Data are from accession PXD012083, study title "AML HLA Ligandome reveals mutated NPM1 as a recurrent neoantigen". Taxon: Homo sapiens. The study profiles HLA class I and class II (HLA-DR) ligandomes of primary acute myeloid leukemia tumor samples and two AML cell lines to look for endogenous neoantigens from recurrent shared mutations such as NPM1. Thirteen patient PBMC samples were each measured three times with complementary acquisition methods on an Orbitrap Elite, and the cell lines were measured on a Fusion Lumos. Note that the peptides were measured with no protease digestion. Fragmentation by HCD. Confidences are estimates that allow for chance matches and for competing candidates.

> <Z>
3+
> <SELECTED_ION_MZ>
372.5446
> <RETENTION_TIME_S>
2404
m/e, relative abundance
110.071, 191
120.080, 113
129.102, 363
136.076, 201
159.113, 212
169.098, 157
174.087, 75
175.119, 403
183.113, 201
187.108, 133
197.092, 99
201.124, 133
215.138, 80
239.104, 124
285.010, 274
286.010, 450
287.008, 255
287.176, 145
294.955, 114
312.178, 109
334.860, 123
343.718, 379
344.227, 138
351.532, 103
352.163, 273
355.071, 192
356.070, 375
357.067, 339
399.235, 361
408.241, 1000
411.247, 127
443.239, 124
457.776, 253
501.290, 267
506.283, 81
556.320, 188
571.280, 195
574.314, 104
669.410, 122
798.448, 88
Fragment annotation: 175.119 y1 +R, 287.176 y4^2 +IRE, 343.718 y5^2 +L, 408.241 y6^2 +E, 457.776 y7^2 +V, 501.290 y8^2 +S, 443.239 y3-17, 556.320 y4-17, 669.410 y5-17, 798.448 y6-17, 399.235 y6-18^2, 174.087 a2
Proposed peptides:
1. NSVELIRER (99%)
Formula: C46H82N16O16 | Explained intensity: 39% | Backbone bonds with an ion: 6 of 8 | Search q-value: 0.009 | Neutral mass: 1114.612 Da | Stretches of unproven order: I6-E8